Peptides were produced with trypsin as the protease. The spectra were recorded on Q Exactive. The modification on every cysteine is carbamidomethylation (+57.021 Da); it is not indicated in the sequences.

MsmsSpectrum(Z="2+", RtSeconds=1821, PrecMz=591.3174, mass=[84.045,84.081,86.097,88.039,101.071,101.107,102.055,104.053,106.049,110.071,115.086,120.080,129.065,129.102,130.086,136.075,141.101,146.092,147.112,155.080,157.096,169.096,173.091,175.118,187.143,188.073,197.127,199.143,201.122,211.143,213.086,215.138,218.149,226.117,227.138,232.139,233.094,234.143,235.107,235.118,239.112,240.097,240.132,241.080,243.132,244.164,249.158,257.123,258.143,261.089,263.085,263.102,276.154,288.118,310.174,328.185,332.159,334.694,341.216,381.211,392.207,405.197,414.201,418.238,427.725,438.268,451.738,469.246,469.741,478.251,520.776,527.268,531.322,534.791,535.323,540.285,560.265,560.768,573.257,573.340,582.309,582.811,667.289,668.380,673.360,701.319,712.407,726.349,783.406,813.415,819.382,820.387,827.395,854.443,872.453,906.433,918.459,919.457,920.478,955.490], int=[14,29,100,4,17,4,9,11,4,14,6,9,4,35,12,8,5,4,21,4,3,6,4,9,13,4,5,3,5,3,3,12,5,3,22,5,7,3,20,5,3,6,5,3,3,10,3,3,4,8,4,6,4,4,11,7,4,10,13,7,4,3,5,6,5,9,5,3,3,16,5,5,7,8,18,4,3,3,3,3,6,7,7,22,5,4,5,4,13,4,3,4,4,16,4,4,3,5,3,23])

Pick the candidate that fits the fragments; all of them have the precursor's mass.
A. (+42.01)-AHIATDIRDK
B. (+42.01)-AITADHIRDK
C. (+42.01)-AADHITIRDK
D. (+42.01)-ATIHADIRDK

The answer is B, (+42.01)-AITADHIRDK.

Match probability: 99%
Matched peaks: 84.081 -> immonium K-NH3 | 86.097 -> immonium L/I | 88.039 -> immonium D | 101.107 -> immonium K | 110.071 -> immonium H | 129.102 -> y1-H2O | 130.086 -> y1-NH3 | 147.112 -> y1 | 155.080 -> int TA-H2O | 173.091 -> int TA | 187.143 -> int IT-CO | 197.127 -> int IT-H2O | 199.143 -> a2 | 215.138 -> int IT | 227.138 -> b2 | 288.118 -> int TAD | 310.174 -> b3-H2O | 328.185 -> b3 | 334.694 -> y5++ | 381.211 -> b4-H2O | 392.207 -> y6++ | 418.238 -> y3 | 427.725 -> y7++ | 451.738 -> b8-H2O++ | 469.246 -> y8-H2O++ | 478.251 -> y8++ | 531.322 -> y4 | 534.791 -> y9++ | 582.309 -> precursor-H2O++ | 582.811 -> precursor-H2O++ M+1 | 668.380 -> y5 | 783.406 -> y6 | 854.443 -> y7 | 955.490 -> y8
Another precursor seems to contribute: DFQQEPPPPK, 2+, precursor 591.80. Ions: 244.164 -> y2 | 263.102 -> b2 | 341.216 -> y3 | 438.268 -> y4 | 535.323 -> y5 | 920.478 -> y8